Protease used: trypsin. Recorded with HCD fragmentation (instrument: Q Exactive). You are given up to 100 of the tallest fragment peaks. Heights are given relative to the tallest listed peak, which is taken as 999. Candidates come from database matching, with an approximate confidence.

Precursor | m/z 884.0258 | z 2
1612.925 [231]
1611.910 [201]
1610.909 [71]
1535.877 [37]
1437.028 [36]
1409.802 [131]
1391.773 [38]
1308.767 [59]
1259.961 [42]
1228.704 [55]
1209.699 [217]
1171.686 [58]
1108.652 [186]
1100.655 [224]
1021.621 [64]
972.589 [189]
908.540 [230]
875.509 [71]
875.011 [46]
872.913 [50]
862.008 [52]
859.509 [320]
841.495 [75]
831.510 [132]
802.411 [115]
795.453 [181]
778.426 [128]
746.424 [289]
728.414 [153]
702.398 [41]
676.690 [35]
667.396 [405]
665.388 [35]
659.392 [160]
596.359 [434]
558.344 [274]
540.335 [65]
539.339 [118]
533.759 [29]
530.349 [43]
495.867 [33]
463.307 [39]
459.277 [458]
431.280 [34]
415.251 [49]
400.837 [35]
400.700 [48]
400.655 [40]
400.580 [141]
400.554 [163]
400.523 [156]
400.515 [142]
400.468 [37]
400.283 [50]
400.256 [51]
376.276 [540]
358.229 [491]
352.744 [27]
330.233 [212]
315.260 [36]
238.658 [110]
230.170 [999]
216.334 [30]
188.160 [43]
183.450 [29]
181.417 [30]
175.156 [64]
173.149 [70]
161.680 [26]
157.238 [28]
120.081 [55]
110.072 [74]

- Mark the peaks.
  m/z 376.276: y(1)
m/z 539.339: y(2)
m/z 596.359: y(3)
m/z 667.396: y(4)
m/z 795.453: y(5)
m/z 908.540: y(6)
m/z 1021.621: y(7)
m/z 1108.652: y(8)
m/z 1209.699: y(9)
m/z 1308.767: y(10)
m/z 1409.802: y(11)
m/z 358.229: b(1)
m/z 459.277: b(2)
m/z 558.344: b(3)
m/z 659.392: b(4)
m/z 746.424: b(5)
m/z 859.509: b(6)
m/z 972.589: b(7)
m/z 1100.655: b(8)
m/z 1171.686: b(9)
m/z 1228.704: b(10)
m/z 1391.773: b(11)
m/z 778.426: y(5)-NH3
m/z 540.335: b(3)-H2O
m/z 728.414: b(5)-H2O
m/z 841.495: b(6)-H2O
m/z 330.233: a(1)
m/z 431.280: a(2)
m/z 530.349: a(3)
m/z 831.510: a(6)
m/z 875.011: precursor-H2O++
m/z 875.509: precursor-NH3++
m/z 230.170: whole tag

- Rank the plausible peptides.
  [TMT6plex]-QTVTSLLQAGYK[TMT6plex]
Probability correct: 99%

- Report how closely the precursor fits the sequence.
  Calculated m/z: 884.0245; error: +1.5 ppm.

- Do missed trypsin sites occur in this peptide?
  It has none.

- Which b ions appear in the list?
  b1, b2, b3, b4, b5, b6, b7, b8, b9, b10 and b11.